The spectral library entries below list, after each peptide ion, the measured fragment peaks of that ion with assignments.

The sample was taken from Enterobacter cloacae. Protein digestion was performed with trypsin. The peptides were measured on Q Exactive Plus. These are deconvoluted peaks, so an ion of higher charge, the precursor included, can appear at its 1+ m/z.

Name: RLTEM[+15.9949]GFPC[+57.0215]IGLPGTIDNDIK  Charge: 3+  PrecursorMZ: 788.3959
(167.08 32)
(171.11 46)
(175.12 102)
(183.15 21)
(185.13 75)
(185.16 41)
(187.14 40)
(197.13 35)
(198.09 31)
(199.18 80)
(201.12 42)
(214.12 34)
(215.14 32)
(225.10 36)
(226.08 32)
(227.18 28)
(228.13 28)
(229.12 33)
(230.10 44)
(240.17 82)
(242.15 38)
(243.11 52)
(249.12 25)
(258.09 62)
(260.20 58) "y(2)"
(280.17 27)
(284.19 28)
(298.21 39)
(301.19 22)
(310.15 33)
(311.17 27)
(338.18 52)
(339.17 72)
(341.22 34)
(356.19 49)
(428.20 40) "PC[+57.0215]IG internal"
(452.25 21)
(456.23 37)
(484.24 22) "PGTID internal"
(489.27 28) "y(4)"
(493.76 58)
(509.25 30)
(513.29 19)
(554.75 33) "b(9)^2+"
(566.29 45)
(567.28 34)
(574.31 59)
(584.30 25)
(586.30 32)
(598.28 19) "PGTIDN internal"
(604.29 48) "y(5)"
(625.81 36)
(639.81 19) "b(11)^2+"
(642.31 21)
(678.38 103)
(680.36 19)
(704.34 40) "b(6)"
(713.31 128)
(717.39 36) "y(6)"
(720.35 32)
(759.42 33)
(770.41 62)
(774.43 40)
(779.39 27)
(818.42 60) "y(7)"
(823.41 38)
(823.42 48) "a(7)"
(824.43 31)
(826.40 46)
(851.41 540) "b(7)"
(875.45 88) "y(8)"
(889.48 22)
(921.48 20)
(922.46 24)
(939.49 33)
(954.50 91) "y(9)-H2O"
(955.48 56) "y(9)-NH3"
(960.47 32)
(972.50 999) "y(9)"
(986.51 343)
(1017.49 52)
(1034.55 36)
(1100.55 199)
(1108.49 77) "b(9)"
(1109.51 90)
(1131.56 27)
(1142.61 112) "y(11)"
(1199.61 47)
(1205.62 109)
(1214.59 28)
(1276.66 44)
(1277.65 48)
(1278.60 238) "b(11)"
(1299.69 31)
(1313.67 95)
(1327.69 49) "b(12)-CH4SO"
(1328.67 30)
(1350.59 46)
(1363.68 93) "a(12)"
(1391.68 119) "b(12)"
Confidence in the match: confident, 99%

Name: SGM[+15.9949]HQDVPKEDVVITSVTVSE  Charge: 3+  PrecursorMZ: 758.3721
(159.11 68) "SV-CO internal"
(171.08 43) "TS-H2O internal"
(173.13 76) "VT-CO internal"
(175.12 38)
(183.11 54) "VT-H2O internal"
(187.11 103) "SV internal"
(189.09 88) "TS internal"
(197.13 61) "VP internal"
(201.12 77) "VT internal"
(215.14 29) "IT internal"
(217.08 255) "y(2)-H2O"
(219.08 61)
(226.15 26) "PK internal"
(235.09 737) "y(2)"
(262.12 42)
(270.15 196) "TSV-H2O internal"
(284.16 27)
(288.16 84) "TSV internal"
(299.06 36)
(314.17 32) "DVV internal"
(316.15 144) "y(3)-H2O"
(317.13 30)
(318.15 110)
(334.16 55) "y(3)"
(353.18 29)
(371.19 100)
(389.19 38)
(429.16 27) "b(4)"
(435.21 30) "y(4)"
(517.92 26)
(557.21 47) "b(5)"
(568.61 30)
(569.29 116) "PKEDV internal"
(575.29 30)
(661.30 28) "b(12)-H2O^2+"
(668.36 204) "PKEDVV internal"
(672.24 140) "b(6)"
(697.84 23)
(704.83 28)
(706.85 24)
(707.31 119) "b(7)-CH4SO"
(711.83 56)
(721.33 46)
(743.31 47) "a(7)"
(754.35 62)
(770.87 47)
(771.31 999) "b(7)"
(781.45 134)
(796.38 47)
(804.39 45)
(805.40 159)
(812.91 28)
(882.50 51)
(906.45 190)
(951.48 64)
(969.53 33)
(998.56 119)
(999.00 35)
(999.55 111)
(1004.50 74)
(1009.50 31)
(1016.57 32)
(1060.60 61)
(1086.58 38)
(1103.61 105)
(1109.58 27)
(1125.50 39) "b(10)"
(1151.63 52)
(1159.67 34)
(1197.65 60)
(1200.63 144)
(1202.68 37)
(1240.53 106) "b(11)"
(1311.60 90) "a(12)"
(1339.59 248) "b(12)"
(1339.60 51)
(1410.67 111) "a(13)"
(1438.67 847) "b(13)"
(1492.66 43)
(1497.74 78)
(1510.72 31)
(1521.71 89)
(1523.75 162) "a(14)"
(1551.75 587) "b(14)"
(1634.79 371) "b(15)-H2O"
(1652.80 325) "b(15)"
(1694.83 26)
(1703.81 155)
(1721.82 341) "b(16)-H2O"
(1739.83 205) "b(16)"
(1774.88 26)
(1804.88 35)
(1820.89 63) "b(17)-H2O"
(1857.95 49)
(1904.93 26)
(1921.94 418) "b(18)-H2O"
(1939.94 177) "b(18)"
(1939.96 62)
(1971.00 129)
(2014.01 49)
Confidence in the match: confident, 98%

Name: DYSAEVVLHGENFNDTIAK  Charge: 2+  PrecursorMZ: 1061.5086
(147.11 84) "y(1)"
(159.08 20) "SA internal"
(186.12 11)
(200.14 33) "y(2)-H2O"
(201.09 15) "AE internal"
(201.12 18) "y(2)-NH3"
(218.15 228) "y(2)"
(251.10 103) "a(2)"
(279.10 73) "b(2)"
(288.12 47) "SAE internal"
(300.16 36) "AEV internal"
(328.19 14) "EVV internal"
(330.17 16) "DTI internal"
(331.23 56) "y(3)"
(348.12 68) "b(3)-H2O"
(350.22 13) "VLH internal"
(366.13 56) "b(3)"
(369.18 22)
(387.19 48) "SAEV internal"
(403.15 12)
(419.16 129) "b(4)-H2O"
(432.28 135) "y(4)"
(437.17 41) "b(4)"
(484.21 38)
(486.26 14)
(538.22 49) "a(5)"
(547.31 21) "y(5)"
(548.20 51) "b(5)-H2O"
(566.21 264) "b(5)"
(601.29 15)
(620.26 26)
(637.29 37) "a(6)"
(647.26 63) "b(6)-H2O"
(649.32 22)
(661.35 21) "y(6)"
(665.28 321) "b(6)"
(690.31 20)
(736.36 22)
(746.34 43) "b(7)-H2O"
(763.43 12)
(764.35 175) "b(7)"
(778.35 18)
(778.91 35) "y(14)^2+"
(779.40 36)
(784.17 15)
(803.39 26)
(808.42 17) "y(7)"
(814.32 46)
(846.38 15)
(877.43 41) "b(8)"
(879.43 20)
(887.39 21) "b(16)-H2O^2+"
(887.88 17) "b(16)-NH3^2+"
(888.39 22)
(896.41 22)
(896.90 21)
(927.40 22)
(986.50 25) "a(9)"
(1010.44 14)
(1014.49 110) "b(9)"
(1026.48 33)
(1028.46 59)
(1051.50 36) "y(9)"
(1071.51 32) "b(10)"
(1090.51 27)
(1099.49 26)
(1108.53 572) "y(10)"
(1117.51 15)
(1123.52 19)
(1125.52 11)
(1141.52 13)
(1200.55 64) "b(11)"
(1212.58 23)
(1227.57 60) "y(11)-H2O"
(1245.59 687) "y(11)"
(1311.61 19)
(1314.60 60) "b(12)"
(1340.66 47) "y(12)-H2O"
(1358.67 456) "y(12)"
(1360.67 40)
(1457.74 378) "y(13)"
(1461.67 55) "b(13)"
(1556.81 66) "y(14)"
(1557.80 44)
(1575.71 36) "b(14)"
(1685.83 37)
(1685.85 42) "y(15)"
(1690.75 130) "b(15)"
(1755.88 31)
(1757.87 11)
(1773.77 104) "b(16)-H2O"
(1791.78 43) "b(16)"
(1843.93 132) "y(17)"
(1886.87 19) "b(17)-H2O"
(1887.83 19) "b(17)-NH3"
(1904.85 74) "b(17)"
(1975.91 22) "b(18)"
(2006.99 58) "y(18)"
(2104.01 232)
(2122.02 999) "precursor"
Confidence in the match: confident, 99%

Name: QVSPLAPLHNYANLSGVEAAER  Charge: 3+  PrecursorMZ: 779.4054
(175.12 152) "y(1)"
(182.13 158)
(183.11 276) "LS-H2O internal"
(183.15 82) "PL-CO internal"
(199.18 175)
(200.14 545) "a(2)"
(201.12 46) "LS internal"
(207.11 46)
(210.12 132) "b(2)-H2O"
(211.11 78) "b(2)-NH3"
(211.14 74) "PL internal"
(226.12 49) "SGV-H2O internal"
(227.18 97)
(228.13 247) "b(2)"
(229.12 45) "VE internal"
(243.15 51)
(244.13 57) "SGV internal"
(280.17 41) "SPL-H2O internal"
(282.18 82) "PLA internal"
(284.20 143)
(286.14 98) "GVE internal"
(297.16 178) "b(3)-H2O"
(298.14 88) "b(3)-NH3"
(298.17 89) "SPL internal"
(315.17 139) "b(3)"
(326.17 48)
(348.20 49) "PLH internal"
(369.22 92) "SPLA internal"
(375.20 48) "y(3)"
(377.19 48)
(395.19 100) "b(4)-NH3"
(399.23 50)
(446.24 137) "y(4)"
(454.26 42)
(455.30 41)
(462.25 44) "PLHN internal"
(480.28 78)
(505.28 77)
(508.28 135) "b(5)-NH3"
(568.31 80)
(575.28 225) "y(5)"
(578.33 75) "b(6)-H2O"
(579.32 103)
(597.32 36)
(625.31 37) "PLHNY internal"
(627.30 87)
(642.32 95)
(674.35 54) "y(6)"
(674.82 37)
(696.35 122) "PLHNYA internal"
(698.33 80)
(731.37 456) "y(7)"
(755.35 373)
(788.47 61) "b(8)-H2O"
(810.39 114)
(816.42 112)
(818.40 803) "y(8)"
(887.46 231)
(925.53 63) "b(9)-H2O"
(931.49 207) "y(9)"
(941.43 171)
(994.51 48)
(998.45 123)
(1003.02 44) "y(19)-NH3^2+"
(1039.58 169) "b(10)-H2O"
(1040.55 40) "b(10)-NH3"
(1045.53 490) "y(10)"
(1055.04 434) "y(20)^2+"
(1055.51 518)
(1091.58 61)
(1116.57 343) "y(11)"
(1146.56 63)
(1170.50 265)
(1174.64 54)
(1202.64 112) "b(11)-H2O"
(1273.68 76) "b(12)-H2O"
(1274.66 45) "b(12)-NH3"
(1279.63 245) "y(12)"
(1348.63 105)
(1387.71 111) "b(13)-H2O"
(1388.70 69) "b(13)-NH3"
(1393.67 373) "y(13)"
(1449.66 42)
(1449.67 113)
(1461.63 46)
(1500.80 58) "b(14)-H2O"
(1513.73 64)
(1530.74 433) "y(14)"
(1607.75 106)
(1654.80 50)
(1721.86 56)
(1723.84 183) "y(16)-NH3"
(1740.87 999) "y(16)"
(1794.89 94) "y(17)-NH3"
(1811.91 500) "y(17)"
(1925.00 100) "y(18)"
(2022.05 726) "y(19)"
(2111.06 109)
(2301.18 75)
(2318.20 160)
Confidence in the match: confident, 99%

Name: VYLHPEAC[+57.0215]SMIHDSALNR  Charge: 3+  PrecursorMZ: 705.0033
(164.12 29)
(166.06 26)
(175.12 41) "y(1)"
(199.11 20) "PE-CO internal"
(223.16 58) "LH-CO internal"
(227.10 44) "PE internal"
(234.12 27)
(235.12 29) "HP internal"
(235.14 100) "a(2)"
(251.15 88) "LH internal"
(253.09 21) "HD internal"
(263.14 132) "b(2)"
(289.16 13) "y(2)"
(298.14 53) "PEA internal"
(346.15 18)
(355.18 16)
(376.22 16) "b(3)"
(402.24 11) "y(3)"
(414.21 33) "YLH internal"
(442.21 20)
(458.17 23) "PEAC[+57.0215] internal"
(468.26 11)
(473.28 22) "y(4)"
(485.29 120) "a(4)"
(513.28 106) "b(4)"
(560.32 204) "y(5)"
(600.24 22)
(658.23 13)
(675.34 262) "y(6)"
(676.24 30)
(777.34 12) "b(13)^2+"
(789.33 27)
(791.86 22) "y(14)-H2O^2+"
(794.38 16)
(794.38 10) "y(7)-H2O"
(810.41 14) "b(7)"
(812.40 536) "y(7)"
(925.49 106) "y(8)"
(925.92 12)
(926.36 36)
(927.38 11)
(970.44 15) "b(8)"
(1039.46 35) "b(9)-H2O"
(1041.41 37)
(1056.53 32) "y(9)"
(1057.49 64) "b(9)"
(1125.54 11) "y(10)-H2O"
(1143.56 73) "y(10)"
(1160.50 20)
(1170.51 18) "b(10)-H2O"
(1171.50 16)
(1188.52 56) "b(10)"
(1301.61 34) "b(11)"
(1302.59 81)
(1374.62 198) "y(12)"
(1376.60 11)
(1485.65 18) "y(13)-H2O"
(1503.67 93) "y(13)"
(1504.65 10)
(1564.69 22)
(1583.70 54) "y(14)-NH3"
(1600.72 999) "y(14)"
(1719.77 164) "y(15)-H2O"
(1721.76 19)
(1737.78 239) "y(15)"
(2013.91 29) "y(17)"
(2016.93 12)
(2113.00 274) "precursor"
Confidence in the match: confident, 99%